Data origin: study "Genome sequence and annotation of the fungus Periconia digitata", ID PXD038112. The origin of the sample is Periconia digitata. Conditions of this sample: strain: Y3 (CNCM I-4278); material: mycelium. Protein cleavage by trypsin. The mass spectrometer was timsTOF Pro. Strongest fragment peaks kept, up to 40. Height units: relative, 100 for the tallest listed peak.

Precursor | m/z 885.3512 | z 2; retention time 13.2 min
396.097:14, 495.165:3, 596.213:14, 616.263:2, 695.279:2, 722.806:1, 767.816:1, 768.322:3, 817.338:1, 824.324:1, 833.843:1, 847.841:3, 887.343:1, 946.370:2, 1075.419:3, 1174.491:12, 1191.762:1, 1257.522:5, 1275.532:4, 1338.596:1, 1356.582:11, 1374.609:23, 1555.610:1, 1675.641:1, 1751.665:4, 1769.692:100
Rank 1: SGASDRNEEEVTVC(+57.02)C(+57.02)G, 99%
Molecular formula: C66H108N22O31S2; Precursor mass error: -6.4 ppm; Intensity explained: 92%; Bonds covered: 8 of 15; Neutral mass: 1768.688 Da; Stretches of unproven order: S1-E8
Labelled peaks: 396.097 = y3 +C(+57.02)C(+57.02)G, 495.165 = y4 +V, 596.213 = y5 +T, 695.279 = y6 +V, 824.324 = y7 +E, 817.338 = b8, 946.370 = b9 +E, 1075.419 = b10 +E, 1174.491 = b11 +V, 1275.532 = b12 +T, 1374.609 = b13 +V, 767.816 = b14++ +C(+57.02), 847.841 = b15++ +C(+57.02), 1257.522 = b12-H2O, 1356.582 = b13-H2O, 1769.692 = p